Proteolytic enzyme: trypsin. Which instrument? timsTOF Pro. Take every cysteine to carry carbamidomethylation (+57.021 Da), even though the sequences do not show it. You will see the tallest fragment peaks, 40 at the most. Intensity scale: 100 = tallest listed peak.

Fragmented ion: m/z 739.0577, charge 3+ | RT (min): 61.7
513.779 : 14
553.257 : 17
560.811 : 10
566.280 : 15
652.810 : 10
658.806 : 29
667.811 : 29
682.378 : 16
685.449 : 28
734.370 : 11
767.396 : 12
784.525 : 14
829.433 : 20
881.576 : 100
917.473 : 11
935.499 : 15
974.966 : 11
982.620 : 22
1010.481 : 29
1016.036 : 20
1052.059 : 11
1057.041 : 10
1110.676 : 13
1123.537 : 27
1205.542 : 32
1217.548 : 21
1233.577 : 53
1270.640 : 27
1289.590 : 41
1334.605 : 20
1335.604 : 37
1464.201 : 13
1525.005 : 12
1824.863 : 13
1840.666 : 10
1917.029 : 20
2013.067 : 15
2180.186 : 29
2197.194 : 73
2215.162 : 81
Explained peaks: 685.449 = y7+ | 784.525 = y8+ | 881.576 = y9+ | 982.620 = y10+ | 1110.676 = y11+ | 767.396 = y14++ | 1917.029 = y17+ | 1016.036 = y18++ | 829.433 = b7+ | 553.257 = b9++ | 1233.577 = b10+ | 1334.605 = b11+ | 667.811 = b11++ | 2013.067 = y18-H2O+ | 658.806 = b11-H2O++ | 1824.863 = b17-H2O+
Candidate: LANQRVM[Oxidation]M[Oxidation]EQTPVGALALLK
Assignment confidence: 0.90
Formula: C95H167N27O29S2
Backbone bonds with an ion: 9 of 19